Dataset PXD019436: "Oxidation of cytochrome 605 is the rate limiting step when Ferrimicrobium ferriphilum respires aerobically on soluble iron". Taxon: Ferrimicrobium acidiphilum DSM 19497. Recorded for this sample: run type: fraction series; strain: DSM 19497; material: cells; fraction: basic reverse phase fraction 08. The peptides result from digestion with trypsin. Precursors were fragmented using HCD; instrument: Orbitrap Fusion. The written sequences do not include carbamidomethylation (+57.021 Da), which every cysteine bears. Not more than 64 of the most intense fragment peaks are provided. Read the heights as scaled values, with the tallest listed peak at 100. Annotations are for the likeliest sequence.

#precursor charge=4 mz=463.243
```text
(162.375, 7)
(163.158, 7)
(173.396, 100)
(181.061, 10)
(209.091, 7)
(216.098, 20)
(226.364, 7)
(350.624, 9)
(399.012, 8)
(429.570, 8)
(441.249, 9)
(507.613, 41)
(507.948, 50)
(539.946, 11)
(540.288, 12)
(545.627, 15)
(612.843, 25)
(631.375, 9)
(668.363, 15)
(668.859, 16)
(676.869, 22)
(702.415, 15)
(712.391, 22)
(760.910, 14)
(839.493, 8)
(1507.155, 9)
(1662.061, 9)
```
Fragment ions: {"631.375": "y5", "702.415": "y6", "612.843": "y11²⁺", "676.869": "y12²⁺", "712.391": "y13²⁺", "760.910": "y14²⁺", "507.613": "y14³⁺", "545.627": "y15³⁺", "216.098": "b2", "668.363": "y12-NH3²⁺", "507.948": "y14³⁺ isotope", "668.859": "y12-NH3²⁺ isotope"}
Best hit: SQNPAQADKAHAEITLR
Estimated probability: 90%
Modifications: none; Elemental formula: C77H128N26O27; Explained intensity: 55%; Species: Ferrimicrobium acidiphilum; Order taken from the database: S1-Q2, A7-H11, E13-R17